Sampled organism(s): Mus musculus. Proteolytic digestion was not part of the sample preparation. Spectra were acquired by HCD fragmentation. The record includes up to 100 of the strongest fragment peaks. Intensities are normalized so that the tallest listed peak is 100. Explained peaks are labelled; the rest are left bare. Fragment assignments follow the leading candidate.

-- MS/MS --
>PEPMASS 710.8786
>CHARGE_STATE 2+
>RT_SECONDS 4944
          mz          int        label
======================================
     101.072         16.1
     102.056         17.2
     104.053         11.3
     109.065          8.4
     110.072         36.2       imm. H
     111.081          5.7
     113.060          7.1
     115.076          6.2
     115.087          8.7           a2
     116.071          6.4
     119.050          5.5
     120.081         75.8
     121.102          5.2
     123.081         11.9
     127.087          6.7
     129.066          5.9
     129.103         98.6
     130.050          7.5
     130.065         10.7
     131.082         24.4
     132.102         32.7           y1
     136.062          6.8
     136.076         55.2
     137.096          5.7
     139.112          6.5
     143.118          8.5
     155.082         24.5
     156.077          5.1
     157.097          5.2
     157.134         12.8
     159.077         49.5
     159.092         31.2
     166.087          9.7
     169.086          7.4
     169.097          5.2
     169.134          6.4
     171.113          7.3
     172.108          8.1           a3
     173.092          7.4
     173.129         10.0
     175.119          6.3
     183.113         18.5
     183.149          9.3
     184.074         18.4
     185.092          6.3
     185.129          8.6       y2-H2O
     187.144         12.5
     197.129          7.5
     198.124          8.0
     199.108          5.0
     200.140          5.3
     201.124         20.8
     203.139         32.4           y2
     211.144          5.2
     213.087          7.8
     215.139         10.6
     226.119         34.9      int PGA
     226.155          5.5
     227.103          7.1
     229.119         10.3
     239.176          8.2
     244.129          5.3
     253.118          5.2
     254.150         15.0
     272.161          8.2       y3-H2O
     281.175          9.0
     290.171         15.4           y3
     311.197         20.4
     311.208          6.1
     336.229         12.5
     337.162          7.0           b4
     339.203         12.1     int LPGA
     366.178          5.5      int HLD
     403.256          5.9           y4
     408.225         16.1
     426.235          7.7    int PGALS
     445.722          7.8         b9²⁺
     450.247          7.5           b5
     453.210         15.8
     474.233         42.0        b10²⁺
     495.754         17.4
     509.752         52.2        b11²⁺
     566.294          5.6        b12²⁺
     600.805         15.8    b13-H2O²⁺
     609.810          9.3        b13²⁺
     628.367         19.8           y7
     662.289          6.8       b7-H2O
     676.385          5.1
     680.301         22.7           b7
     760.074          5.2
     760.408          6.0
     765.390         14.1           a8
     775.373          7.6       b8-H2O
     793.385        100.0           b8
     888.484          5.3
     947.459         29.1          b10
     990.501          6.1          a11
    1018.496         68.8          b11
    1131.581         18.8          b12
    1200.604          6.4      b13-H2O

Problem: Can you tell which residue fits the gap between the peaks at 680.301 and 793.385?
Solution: The distance between the peaks is 113.084, which fits the residue mass of leucine or isoleucine (L/I), 113.084.

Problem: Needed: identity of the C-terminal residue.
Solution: Leucine or isoleucine, symbol L/I.

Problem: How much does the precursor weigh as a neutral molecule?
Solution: (m/z − 1.00728) × 2 = 1419.743 Da.

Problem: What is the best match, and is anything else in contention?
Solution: AAGHLDDLPGALSAL
Probability correct: 0.99

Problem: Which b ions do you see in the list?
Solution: b4, b5, b7, b8, b9, b10, b11, b12 and b13.